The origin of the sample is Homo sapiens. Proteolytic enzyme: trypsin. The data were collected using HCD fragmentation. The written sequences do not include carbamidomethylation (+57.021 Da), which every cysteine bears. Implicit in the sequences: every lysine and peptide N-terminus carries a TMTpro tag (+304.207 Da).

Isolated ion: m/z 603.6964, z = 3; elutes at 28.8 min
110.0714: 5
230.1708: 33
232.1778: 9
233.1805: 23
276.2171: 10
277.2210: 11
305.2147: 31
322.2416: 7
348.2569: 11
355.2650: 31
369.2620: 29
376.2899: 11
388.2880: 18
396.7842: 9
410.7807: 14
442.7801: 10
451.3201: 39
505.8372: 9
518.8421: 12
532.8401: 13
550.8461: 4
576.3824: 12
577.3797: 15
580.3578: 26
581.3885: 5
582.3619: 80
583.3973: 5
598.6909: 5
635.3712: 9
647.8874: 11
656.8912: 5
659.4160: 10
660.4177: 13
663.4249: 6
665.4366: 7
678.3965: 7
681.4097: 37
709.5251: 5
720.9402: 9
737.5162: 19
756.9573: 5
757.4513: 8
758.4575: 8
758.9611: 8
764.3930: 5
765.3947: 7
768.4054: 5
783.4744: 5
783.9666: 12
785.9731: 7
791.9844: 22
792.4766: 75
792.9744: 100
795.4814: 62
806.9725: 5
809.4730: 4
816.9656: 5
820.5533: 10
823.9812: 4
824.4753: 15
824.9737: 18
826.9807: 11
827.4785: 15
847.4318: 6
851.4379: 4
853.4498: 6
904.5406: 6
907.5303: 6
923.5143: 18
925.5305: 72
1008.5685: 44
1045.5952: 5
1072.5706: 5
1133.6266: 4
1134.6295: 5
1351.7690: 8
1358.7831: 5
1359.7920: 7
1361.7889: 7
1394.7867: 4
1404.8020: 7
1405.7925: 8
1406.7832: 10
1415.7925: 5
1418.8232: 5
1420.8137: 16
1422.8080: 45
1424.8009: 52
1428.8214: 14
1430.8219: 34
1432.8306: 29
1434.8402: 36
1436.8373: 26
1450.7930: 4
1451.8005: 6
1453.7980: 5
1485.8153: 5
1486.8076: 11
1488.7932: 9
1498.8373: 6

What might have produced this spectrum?
KM[Oxidation]PFTEK (prob. 99%)

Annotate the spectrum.
305.21 (cleaved tag), 369.26 (b1^2), 442.78 (b2^2), 451.32 (y1), 580.36 (y2), 582.36 (prec-CH4SO^3), 681.41 (y3), 709.53 (a1), 737.52 (b1), 820.55 (b2-CH4SO), 925.53 (y5), 1008.57 (y6-CH4SO), 1072.57 (y6)

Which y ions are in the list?
y1, y2, y3, y5 and y6.

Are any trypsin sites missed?
The sequence shows 1: after K1.